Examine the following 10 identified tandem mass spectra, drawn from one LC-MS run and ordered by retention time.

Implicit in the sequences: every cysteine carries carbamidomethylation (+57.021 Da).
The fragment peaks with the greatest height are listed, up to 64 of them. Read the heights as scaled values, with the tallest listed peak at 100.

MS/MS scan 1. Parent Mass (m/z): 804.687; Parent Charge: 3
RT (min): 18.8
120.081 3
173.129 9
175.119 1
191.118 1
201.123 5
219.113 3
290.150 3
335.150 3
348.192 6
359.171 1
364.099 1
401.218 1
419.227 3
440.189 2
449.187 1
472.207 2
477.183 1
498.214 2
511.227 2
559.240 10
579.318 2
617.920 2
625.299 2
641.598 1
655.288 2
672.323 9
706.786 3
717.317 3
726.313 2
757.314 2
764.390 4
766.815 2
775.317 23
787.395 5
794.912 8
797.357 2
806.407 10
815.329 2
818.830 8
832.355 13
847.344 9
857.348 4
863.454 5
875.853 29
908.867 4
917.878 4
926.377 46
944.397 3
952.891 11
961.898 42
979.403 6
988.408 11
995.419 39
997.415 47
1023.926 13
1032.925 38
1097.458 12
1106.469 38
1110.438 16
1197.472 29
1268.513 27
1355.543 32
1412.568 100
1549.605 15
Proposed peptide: SIFAAATGGSHGSASDYCLSHCR
Probability correct: 0.99
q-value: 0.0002
Measured neutral mass: 2411.039 Da
Ion assignments:
imm F	120.081
a_2	173.129
y_1	175.119
int. FA-CO	191.118
b_2	201.123
int. FA	219.113
int. FAA	290.150
y_2	335.150
b_3	348.192
b_4-H2O	401.218
b_4	419.227
y_3	472.207
y_7++	498.214
y_4	559.240
y_5	672.323
y_12++	706.786
y_13++	775.317
y_6-NH3	815.329
y_14++	818.830
y_6	832.355
y_15++	847.344
y_16++	875.853
y_17++	926.377
y_18-H2O++	952.891
y_18++	961.898
y_19-H2O++	988.408
y_7	995.419
y_19++	997.415
y_20-H2O++	1023.926
y_20++	1032.925
y_21-H2O++	1097.458
y_21++	1106.469
y_8	1110.438
y_9	1197.472
y_10	1268.513
y_11	1355.543
y_12	1412.568

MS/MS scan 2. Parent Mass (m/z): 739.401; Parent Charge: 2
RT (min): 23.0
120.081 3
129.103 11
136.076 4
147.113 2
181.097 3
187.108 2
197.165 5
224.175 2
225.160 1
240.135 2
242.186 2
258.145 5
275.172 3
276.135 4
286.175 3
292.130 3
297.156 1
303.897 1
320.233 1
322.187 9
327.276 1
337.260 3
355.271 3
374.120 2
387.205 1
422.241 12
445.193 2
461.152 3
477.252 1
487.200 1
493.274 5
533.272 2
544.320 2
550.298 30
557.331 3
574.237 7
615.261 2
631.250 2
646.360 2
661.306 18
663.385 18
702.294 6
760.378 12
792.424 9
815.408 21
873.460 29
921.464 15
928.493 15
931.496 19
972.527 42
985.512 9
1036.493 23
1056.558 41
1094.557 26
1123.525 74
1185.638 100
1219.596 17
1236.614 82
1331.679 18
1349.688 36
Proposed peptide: KLLTDDEIGAFQK
Probability correct: 0.99
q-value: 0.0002
Measured neutral mass: 1476.787 Da
Ion assignments:
imm F	120.081
y_1-H2O	129.103
y_1	147.113
b_2-H2O	224.175
b_2-NH3	225.160
b_2	242.186
y_2-NH3	258.145
y_2	275.172
int. FQ	276.135
a_3	327.276
b_3-H2O	337.260
b_3	355.271
y_3	422.241
int. LTDD	445.193
int. TDDE	461.152
y_4	493.274
y_5-NH3	533.272
y_5	550.298
y_6-NH3	646.360
y_6	663.385
y_7	792.424
b_7	815.408
b_8	928.493
b_9	985.512
b_10	1056.558
y_10	1123.525
y_11-NH3	1219.596
y_11	1236.614
b_12	1331.679
y_12	1349.688

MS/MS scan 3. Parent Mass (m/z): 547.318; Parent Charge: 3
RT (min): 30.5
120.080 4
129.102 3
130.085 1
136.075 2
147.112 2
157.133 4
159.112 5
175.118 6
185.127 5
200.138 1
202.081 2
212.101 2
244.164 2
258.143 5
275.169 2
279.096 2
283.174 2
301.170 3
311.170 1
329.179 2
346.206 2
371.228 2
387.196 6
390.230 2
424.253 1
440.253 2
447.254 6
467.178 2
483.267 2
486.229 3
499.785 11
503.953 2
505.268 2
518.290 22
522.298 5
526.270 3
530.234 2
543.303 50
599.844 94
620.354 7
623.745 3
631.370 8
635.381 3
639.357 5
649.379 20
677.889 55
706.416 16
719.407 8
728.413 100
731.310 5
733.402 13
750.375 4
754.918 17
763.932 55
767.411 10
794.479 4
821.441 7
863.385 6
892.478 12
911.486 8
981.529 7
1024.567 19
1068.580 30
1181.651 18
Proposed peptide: IATGVLSTIQIRPDR
Probability correct: 0.99
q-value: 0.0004
Measured neutral mass: 1638.932 Da
Ion assignments:
a_2	157.133
y_1	175.118
b_2	185.127
int. TGV	258.143
int. ATGV	329.179
int. TGVL	371.228
y_3	387.196
b_5-H2O	424.253
y_8++	499.785
y_4-NH3	526.270
y_10++	599.844
y_5-NH3	639.357
y_11++	649.379
y_12++	677.889
y_13-H2O++	719.407
y_13++	728.413
y_14++	763.932
y_6-NH3	767.411
y_9-NH3	1068.580
y_10-NH3	1181.651
Likely interfering peptide: NNKEVYDFLATAGAK, 3+, precursor 547.61. Ions: y_1 147.112, y_3 275.169, y_4 346.206, y_5 447.254, b_4 486.229, y_6 518.290, y_7 631.370, b_7 863.385

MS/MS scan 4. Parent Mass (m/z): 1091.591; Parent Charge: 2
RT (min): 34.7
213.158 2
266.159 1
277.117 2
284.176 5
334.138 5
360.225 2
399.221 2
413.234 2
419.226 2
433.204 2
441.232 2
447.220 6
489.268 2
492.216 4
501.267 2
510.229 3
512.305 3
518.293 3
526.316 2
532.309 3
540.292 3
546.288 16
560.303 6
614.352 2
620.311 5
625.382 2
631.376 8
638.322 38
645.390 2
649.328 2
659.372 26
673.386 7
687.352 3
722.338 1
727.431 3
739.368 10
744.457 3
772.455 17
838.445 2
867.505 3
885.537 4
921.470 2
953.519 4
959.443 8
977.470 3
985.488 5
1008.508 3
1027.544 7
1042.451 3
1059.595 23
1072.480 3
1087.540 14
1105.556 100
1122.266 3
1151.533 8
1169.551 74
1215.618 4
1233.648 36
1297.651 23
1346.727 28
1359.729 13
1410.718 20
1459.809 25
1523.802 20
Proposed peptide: VIFEGILLKPSM[Oxidation]VTPGAEHK
Probability correct: 0.99
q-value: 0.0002
Measured neutral mass: 2181.167 Da
Ion assignments:
b_2	213.158
y_2-H2O	266.159
int. FE	277.117
int. FEG	334.138
b_3	360.225
int. EGIL	413.234
int. IFEG	447.220
b_4	489.268
int. PGAEH	492.216
a_5	518.293
b_5	546.288
y_6-H2O	620.311
a_6	631.376
y_6	638.322
y_12++	649.328
b_6	659.372
y_7-NH3	722.338
y_7	739.368
a_7	744.457
b_7	772.455
y_8	838.445
b_8	885.537
y_9-CH4SO	921.470
y_10-CH4SO	1008.508
p-CH4SO++	1059.595
y_11-CH4SO	1105.556
y_11-H2O	1151.533
y_11	1169.551
y_12-CH4SO	1233.648
y_12	1297.651
y_13-CH4SO	1346.727
y_13	1410.718
y_14-CH4SO	1459.809
y_14	1523.802

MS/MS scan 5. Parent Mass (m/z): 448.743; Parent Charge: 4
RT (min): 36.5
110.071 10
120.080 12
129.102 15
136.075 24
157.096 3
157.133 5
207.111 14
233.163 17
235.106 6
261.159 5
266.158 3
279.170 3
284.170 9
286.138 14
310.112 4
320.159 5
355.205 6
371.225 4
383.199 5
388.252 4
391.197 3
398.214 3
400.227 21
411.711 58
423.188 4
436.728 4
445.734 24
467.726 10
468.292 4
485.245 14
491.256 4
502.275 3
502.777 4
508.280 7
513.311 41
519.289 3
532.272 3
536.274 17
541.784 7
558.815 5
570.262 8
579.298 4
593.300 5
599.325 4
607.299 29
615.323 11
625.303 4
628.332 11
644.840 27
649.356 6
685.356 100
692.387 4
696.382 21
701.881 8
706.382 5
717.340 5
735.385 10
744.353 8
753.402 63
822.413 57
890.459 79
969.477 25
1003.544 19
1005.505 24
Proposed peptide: GVYAIGDIIHGPMLAHK
Probability correct: 0.99
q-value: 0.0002
Measured neutral mass: 1790.943 Da
Ion assignments:
imm H	110.071
a_2	129.102
imm Y	136.075
b_2	157.096
y_2-H2O	266.158
y_2	284.170
int. IGD	286.138
b_3	320.159
y_3	355.205
b_4	391.197
y_8++	445.734
y_4	468.292
y_9++	502.275
y_9++ 13C	502.777
y_10++	558.815
y_5	599.325
y_12++	644.840
y_6	696.382
y_7	753.402
y_8	890.459
y_9	1003.544

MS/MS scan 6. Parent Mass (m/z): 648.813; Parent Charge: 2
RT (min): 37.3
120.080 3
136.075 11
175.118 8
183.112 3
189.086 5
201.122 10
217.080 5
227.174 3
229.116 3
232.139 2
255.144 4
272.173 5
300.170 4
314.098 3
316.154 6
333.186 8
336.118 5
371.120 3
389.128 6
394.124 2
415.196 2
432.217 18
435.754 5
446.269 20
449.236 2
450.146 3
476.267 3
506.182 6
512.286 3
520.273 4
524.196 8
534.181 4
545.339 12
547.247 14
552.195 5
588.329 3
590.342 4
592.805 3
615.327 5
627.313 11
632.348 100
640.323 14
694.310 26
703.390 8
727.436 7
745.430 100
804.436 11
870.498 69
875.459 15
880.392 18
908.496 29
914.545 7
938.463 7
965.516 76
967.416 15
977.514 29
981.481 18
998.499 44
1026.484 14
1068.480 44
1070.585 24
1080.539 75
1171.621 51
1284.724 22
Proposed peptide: DTDGYIWITGR
Probability correct: 0.99
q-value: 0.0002
Measured neutral mass: 1295.611 Da
Ion assignments:
imm Y	136.075
y_1	175.118
a_2	189.086
b_2	217.080
y_2	232.139
int. IW-CO	272.173
int. IW	300.170
b_3-H2O	314.098
y_3	333.186
int. DGY	336.118
b_4-H2O	371.120
b_4	389.128
y_4	446.269
a_5	524.196
b_5-H2O	534.181
b_5	552.195
y_5-NH3	615.327
y_5	632.348
y_6	745.430
y_7	908.496
y_8	965.516
y_9	1080.539

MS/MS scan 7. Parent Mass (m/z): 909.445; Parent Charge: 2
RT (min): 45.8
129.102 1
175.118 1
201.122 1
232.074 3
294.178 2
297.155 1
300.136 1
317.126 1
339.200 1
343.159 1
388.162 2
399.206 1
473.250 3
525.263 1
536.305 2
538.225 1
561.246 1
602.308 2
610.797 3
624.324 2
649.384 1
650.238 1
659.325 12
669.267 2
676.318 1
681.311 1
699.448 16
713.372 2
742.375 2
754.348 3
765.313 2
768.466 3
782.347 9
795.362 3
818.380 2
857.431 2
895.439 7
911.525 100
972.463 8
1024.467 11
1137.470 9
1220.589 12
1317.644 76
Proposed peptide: ACVGLPPDNNMLLEFK
Probability correct: 0.90
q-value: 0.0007
Measured neutral mass: 1816.875 Da
Ion assignments:
y_1-H2O	129.102
b_2	232.074
y_2	294.178
int. CVG	317.126
b_4	388.162
y_4	536.305
int. PPDNN	538.225
y_10++	610.797
y_5	649.384
y_11++	659.325
y_10	1220.589
y_11	1317.644

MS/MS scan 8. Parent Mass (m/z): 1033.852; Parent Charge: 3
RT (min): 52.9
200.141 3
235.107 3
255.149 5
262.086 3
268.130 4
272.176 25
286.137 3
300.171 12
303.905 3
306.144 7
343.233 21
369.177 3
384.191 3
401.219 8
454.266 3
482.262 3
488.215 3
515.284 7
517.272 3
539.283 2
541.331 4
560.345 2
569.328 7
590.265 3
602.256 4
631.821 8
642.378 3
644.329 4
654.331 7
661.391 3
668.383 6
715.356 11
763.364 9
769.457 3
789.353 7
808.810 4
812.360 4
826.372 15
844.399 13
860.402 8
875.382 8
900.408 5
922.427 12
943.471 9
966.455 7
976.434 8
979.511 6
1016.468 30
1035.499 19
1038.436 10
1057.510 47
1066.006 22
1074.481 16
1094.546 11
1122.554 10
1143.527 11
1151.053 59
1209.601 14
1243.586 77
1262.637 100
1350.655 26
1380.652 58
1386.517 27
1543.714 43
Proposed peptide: WITPSTLGLVTSNSVYHWNVEAEGDPVK
Probability correct: 0.99
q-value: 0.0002
Measured neutral mass: 3098.534 Da
Ion assignments:
int. TPS-H2O	268.130
a_2	272.176
int. TPS	286.137
b_2	300.171
y_3	343.233
int. GDPV	369.177
b_3	401.219
y_5	515.284
int. PSTLGL	569.328
y_6	644.329
y_7	715.356
y_13-H2O++	763.364
y_8	844.399
y_16++	922.427
y_9	943.471
y_18++	1016.468
y_10	1057.510
y_19++	1066.006
y_20++	1122.554
y_21++	1151.053
y_11	1243.586
y_12	1380.652
y_13	1543.714

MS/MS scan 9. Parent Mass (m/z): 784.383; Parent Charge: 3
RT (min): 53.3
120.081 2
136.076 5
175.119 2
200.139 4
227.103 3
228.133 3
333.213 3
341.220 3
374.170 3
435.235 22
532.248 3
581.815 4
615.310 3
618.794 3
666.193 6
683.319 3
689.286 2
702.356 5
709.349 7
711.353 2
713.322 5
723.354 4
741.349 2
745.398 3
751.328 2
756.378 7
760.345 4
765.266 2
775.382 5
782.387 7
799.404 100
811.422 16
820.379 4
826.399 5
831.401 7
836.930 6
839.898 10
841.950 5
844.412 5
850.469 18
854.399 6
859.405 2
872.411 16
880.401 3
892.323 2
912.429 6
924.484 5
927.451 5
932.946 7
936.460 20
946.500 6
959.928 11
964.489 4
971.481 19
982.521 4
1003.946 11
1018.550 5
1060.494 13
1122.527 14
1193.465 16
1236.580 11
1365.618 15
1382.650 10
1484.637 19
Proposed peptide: LPEFWEAIENWHPSAASNPR
Probability correct: 0.99
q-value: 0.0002
Measured neutral mass: 2350.127 Da
Ion assignments:
imm F	120.081
y_1	175.119
int. PEF	374.170
y_6	615.310
y_11++	618.794
y_12++	683.319
int. PEFWE	689.286
y_7	702.356
y_14++	775.382
y_8-NH3	782.387
y_8	799.404
y_15-NH3++	831.401
y_15++	839.898
y_16++	932.946
y_9	936.460
y_10	1122.527
y_11	1236.580
y_12	1365.618

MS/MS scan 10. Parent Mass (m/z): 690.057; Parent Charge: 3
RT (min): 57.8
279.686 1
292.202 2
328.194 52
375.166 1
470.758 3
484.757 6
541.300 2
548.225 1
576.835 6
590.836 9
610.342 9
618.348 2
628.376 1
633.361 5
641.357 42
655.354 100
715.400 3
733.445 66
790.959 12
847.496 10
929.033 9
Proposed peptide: NPYIDPINILQTEILRR
Probability correct: 0.90
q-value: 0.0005
Measured neutral mass: 2067.149 Da
Ion assignments:
b_3	375.166
y_10++	628.376
y_12++	733.445
y_13++	790.959
y_14++	847.496
y_15++	929.033

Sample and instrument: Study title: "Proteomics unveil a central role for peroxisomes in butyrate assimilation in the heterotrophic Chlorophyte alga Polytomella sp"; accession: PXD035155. Species sampled: Polytomella sp. SAG 198.80. Conditions of this sample: strain: SAG 198.80; material: cells; medium: HAP medium with acetate (1 gC/L); time: exponential growth phase. Proteolysis was carried out with trypsin. MS/MS acquired on Q Exactive HF.